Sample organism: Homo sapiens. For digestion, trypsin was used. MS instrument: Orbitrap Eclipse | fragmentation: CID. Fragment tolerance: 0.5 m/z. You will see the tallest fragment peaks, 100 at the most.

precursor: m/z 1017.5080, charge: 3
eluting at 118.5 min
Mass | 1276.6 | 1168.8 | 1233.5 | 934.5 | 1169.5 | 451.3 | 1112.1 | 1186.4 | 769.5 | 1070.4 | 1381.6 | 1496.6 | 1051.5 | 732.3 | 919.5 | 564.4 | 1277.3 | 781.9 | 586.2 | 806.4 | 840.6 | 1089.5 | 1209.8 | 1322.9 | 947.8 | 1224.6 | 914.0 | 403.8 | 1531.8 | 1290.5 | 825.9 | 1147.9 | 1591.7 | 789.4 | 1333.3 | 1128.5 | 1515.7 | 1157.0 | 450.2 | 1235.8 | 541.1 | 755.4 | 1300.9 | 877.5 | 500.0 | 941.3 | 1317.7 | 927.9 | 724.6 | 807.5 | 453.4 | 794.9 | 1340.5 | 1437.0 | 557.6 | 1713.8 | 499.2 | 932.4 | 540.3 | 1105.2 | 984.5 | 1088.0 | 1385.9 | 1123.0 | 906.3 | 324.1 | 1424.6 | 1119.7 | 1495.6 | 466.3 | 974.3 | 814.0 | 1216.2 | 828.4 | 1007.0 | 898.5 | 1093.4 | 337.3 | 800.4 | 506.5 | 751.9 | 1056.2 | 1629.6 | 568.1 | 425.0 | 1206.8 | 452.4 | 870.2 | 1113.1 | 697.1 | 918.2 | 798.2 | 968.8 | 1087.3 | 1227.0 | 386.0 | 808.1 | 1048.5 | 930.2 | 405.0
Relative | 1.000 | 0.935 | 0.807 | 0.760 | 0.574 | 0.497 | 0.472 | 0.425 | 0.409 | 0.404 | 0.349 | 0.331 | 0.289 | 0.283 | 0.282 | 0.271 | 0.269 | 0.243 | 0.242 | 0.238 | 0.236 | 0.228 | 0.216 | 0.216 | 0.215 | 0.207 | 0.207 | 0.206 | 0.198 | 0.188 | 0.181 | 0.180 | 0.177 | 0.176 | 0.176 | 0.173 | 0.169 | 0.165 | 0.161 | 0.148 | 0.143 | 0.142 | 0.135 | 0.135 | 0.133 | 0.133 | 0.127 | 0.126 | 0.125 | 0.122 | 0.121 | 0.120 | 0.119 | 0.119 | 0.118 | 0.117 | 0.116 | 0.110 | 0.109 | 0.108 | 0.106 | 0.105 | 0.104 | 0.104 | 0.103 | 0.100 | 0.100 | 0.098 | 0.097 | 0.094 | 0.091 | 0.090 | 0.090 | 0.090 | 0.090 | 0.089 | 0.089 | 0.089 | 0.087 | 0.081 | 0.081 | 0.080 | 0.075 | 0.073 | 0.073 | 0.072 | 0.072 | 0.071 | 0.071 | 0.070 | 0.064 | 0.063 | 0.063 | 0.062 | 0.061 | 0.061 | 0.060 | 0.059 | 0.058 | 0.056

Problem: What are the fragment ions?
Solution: 451.3: y1 +K(tmtpro), 564.4: y2 +L, 806.4: y4 +NQ, 403.8: y4 2+, 919.5: y5 +L, 1119.7: y7 +EA, 1206.8: y8 +S, 769.5: y11 2+ +DDT, 825.9: y12 2+ +L, 1048.5: y16 2+, 1112.1: y17 2+ +Q, 1168.8: y18 2+ +L, 1233.5: y19 2+ +E, 1276.6: y20 2+ +S, 1333.3: y21 2+ +L, 1381.6: y22 2+ +P, 386.0: b3 +(ac)-MDP, 499.2: b4 +L, 586.2: b5 +S, 828.4: b7 +EL, 1186.4: b10 +QDD, 1123.0: b20 2+, 789.4: y4-NH3, 568.1: b5-H2O, 697.1: b6-H2O, 1169.5: b10-NH3, 914.0: b16-H2O 2+, 452.4: y1 iso1, 807.5: y4 iso1

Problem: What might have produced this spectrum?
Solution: (ac)-MDPLSELQDDLTLDDTSEALNQLK(tmtpro), probability 0.99